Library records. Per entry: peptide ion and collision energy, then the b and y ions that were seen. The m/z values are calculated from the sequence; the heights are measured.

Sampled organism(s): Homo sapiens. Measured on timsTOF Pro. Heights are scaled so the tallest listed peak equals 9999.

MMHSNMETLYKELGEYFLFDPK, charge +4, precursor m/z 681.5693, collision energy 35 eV
244.166 ... 5205 [y2],
359.193 ... 4328 [y3],
400.147 ... 5556 [b3],
506.261 ... 7016 [y4],
601.222 ... 9062 [b5],
619.345 ... 6957 [y5],
732.263 ... 3918 [b6],
748.323 ... 4853 [b12^2],
766.413 ... 4443 [y6],
833.375 ... 7485 [b14^2],
861.305 ... 5263 [b7],
897.897 ... 9999 [b15^2],
929.477 ... 3742 [y7],
962.353 ... 3156 [b8],
1058.519 ... 3449 [y8],
1075.437 ... 4560 [b9],
1115.541 ... 1637 [y9],
1228.625 ... 2983 [y10],
1238.500 ... 4502 [b10],
1240.552 ... 2749 [b20^2]

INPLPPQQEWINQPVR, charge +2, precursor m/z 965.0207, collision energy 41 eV
325.187 ... 6362 [b3],
371.240 ... 9999 [y3],
438.271 ... 6908 [b4],
535.324 ... 7909 [b5],
613.342 ... 6547 [y5],
760.435 ... 5908 [b7],
912.505 ... 4091 [y7],
1041.548 ... 2727 [y8],
1169.606 ... 3908 [y9],
1203.616 ... 7455 [b10],
1491.770 ... 4636 [y12]

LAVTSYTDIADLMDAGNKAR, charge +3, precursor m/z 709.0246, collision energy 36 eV
284.197 ... 4243 [b3],
472.277 ... 4091 [b5],
581.288 ... 9242 [y11^2],
635.340 ... 3864 [b6],
637.830 ... 8031 [y12^2],
695.343 ... 9467 [y13^2],
731.379 ... 5151 [y7],
736.388 ... 2197 [b7],
745.867 ... 4772 [y14^2],
827.399 ... 3105 [y15^2],
862.420 ... 3408 [y8],
870.915 ... 9999 [y16^2],
921.439 ... 7651 [y17^2],
970.973 ... 9315 [y18^2],
975.504 ... 4924 [y9],
1090.531 ... 4470 [y10],
1150.563 ... 757 [b11],
1161.568 ... 5229 [y11],
1274.652 ... 5000 [y12]

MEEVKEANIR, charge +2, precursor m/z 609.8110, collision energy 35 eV
390.133 ... 9999 [b3],
473.283 ... 7890 [y4],
489.201 ... 5502 [b4],
602.326 ... 4404 [y5],
730.421 ... 1193 [y6],
746.339 ... 9447 [b6],
829.489 ... 4863 [y7],
931.419 ... 826 [b8],
958.532 ... 5961 [y8],
1087.574 ... 3393 [y9]